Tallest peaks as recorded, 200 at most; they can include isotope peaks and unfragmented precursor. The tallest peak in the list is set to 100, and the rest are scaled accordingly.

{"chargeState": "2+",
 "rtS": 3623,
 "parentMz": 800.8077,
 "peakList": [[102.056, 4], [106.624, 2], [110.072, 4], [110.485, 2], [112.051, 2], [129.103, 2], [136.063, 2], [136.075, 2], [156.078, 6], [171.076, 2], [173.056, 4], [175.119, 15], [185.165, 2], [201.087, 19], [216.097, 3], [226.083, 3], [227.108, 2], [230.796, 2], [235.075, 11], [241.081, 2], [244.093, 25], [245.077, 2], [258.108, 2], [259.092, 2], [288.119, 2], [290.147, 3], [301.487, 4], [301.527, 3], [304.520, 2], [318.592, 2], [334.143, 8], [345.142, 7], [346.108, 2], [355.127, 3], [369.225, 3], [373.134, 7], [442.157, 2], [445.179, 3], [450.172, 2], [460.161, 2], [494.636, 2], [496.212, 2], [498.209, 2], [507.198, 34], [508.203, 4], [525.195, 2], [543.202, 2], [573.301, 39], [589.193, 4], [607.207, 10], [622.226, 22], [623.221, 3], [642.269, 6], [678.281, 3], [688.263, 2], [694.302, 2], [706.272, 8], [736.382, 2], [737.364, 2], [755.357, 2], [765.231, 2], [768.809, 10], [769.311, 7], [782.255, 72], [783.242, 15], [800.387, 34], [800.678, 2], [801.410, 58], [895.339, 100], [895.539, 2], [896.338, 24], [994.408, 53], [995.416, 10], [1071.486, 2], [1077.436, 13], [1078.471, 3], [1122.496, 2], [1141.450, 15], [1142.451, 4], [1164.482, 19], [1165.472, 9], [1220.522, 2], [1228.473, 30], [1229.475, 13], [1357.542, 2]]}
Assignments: 175.119 is y1+ +R; 290.147 is y2+ +D; 450.172 is y3+ +C[Carbamidomethyl]; 507.198 is y4+ +G; 622.226 is y5+ +D; 782.255 is y6+ +C[Carbamidomethyl]; 895.339 is y7+ +L; 994.408 is y8+ +V; 1141.450 is y9+ +M[Oxidation]; 1228.473 is y10+ +S; 173.056 is b2+ +GD; 244.093 is b3+ +A; 373.134 is b4+ +E; 460.161 is b5+ +S; 607.207 is b6+ +M[Oxidation]; 706.272 is b7+ +V; 765.231 is y6-NH3+; 1164.482 is y10-CH4SO+; 226.083 is b3-H2O+; 355.127 is b4-H2O+; 442.157 is b5-H2O+; 543.202 is b6-CH4SO+; 589.193 is b6-H2O+; 642.269 is b7-CH4SO+; 688.263 is b7-H2O+; 755.357 is b8-CH4SO+; 216.097 is a3+; 345.142 is a4+; 678.281 is a7+; 768.809 is p-CH4SO++; 201.087 is int AE; 235.075 is int SM[Oxidation]; 288.119 is int AES; 334.143 is int SM[Oxidation]V; 102.056 is immonium E; 508.203 is y4+ 13C; 769.311 is p-CH4SO++ 13C; 896.338 is y7+ 13C; 995.416 is y8+ 13C; 1142.451 is y9+ 13C; 1229.475 is y10+ 13C
Likeliest peptide: GDAESM[Oxidation]VLC[Carbamidomethyl]DGC[Carbamidomethyl]DR [99%]
Formula: C59H97N19O27S3 | Calculated monoisotopic mass: 1599.5963 Da | Precursor mass error: +2.8 ppm | Bonds covered: 12 of 13 | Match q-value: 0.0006 | Protein match: Bromodomain adjacent to zinc finger domain protein 1A (BAZ1A, A0A8V0XR86) | Species: Gallus gallus | Precursor neutral mass: 1599.601 Da | Order not shown by the fragments: G1-D2

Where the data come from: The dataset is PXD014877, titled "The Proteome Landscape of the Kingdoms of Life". Conditions of this sample: organism: Gallus gallus; fraction: high-pH fraction 7. Protease: trypsin. The fragmentation method was HCD, and the measurements were made on Q Exactive.